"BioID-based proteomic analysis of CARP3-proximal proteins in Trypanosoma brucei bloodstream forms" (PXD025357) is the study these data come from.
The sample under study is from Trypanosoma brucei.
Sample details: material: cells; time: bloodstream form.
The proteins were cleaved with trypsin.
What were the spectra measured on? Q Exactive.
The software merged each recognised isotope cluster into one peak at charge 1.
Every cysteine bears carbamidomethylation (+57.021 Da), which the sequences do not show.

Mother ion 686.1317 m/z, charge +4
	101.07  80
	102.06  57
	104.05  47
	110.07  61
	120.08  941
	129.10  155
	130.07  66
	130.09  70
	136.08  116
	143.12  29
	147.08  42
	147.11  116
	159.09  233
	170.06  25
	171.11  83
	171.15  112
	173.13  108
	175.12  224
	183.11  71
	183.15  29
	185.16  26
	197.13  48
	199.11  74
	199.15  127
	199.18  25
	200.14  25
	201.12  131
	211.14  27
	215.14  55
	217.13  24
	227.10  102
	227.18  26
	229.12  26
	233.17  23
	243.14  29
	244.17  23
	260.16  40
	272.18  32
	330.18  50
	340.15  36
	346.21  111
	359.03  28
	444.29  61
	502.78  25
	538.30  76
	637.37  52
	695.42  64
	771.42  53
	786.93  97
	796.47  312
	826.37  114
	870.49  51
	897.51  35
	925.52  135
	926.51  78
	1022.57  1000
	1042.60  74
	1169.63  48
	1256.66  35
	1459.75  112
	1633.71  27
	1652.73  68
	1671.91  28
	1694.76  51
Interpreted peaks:
y1 175.12
y4 444.29
y9 1042.60
y13 1459.75
y14^2+ 786.93
y15 1671.91
b7 771.42
b8 870.49
b2-17 199.11
Top candidate: KSDVILDVVTVLSNTDIRDVDGIVR
P(correct): 0.90
Elemental formula: C118H205N33O41; Theoretical neutral mass: 2740.4971 Da; Mass error: +0.2 ppm; Bond coverage: 8 of 24; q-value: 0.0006; Residues whose order the peaks leave open: K1-D7, V9-T10, S13-D16, I17-D21, G22-V24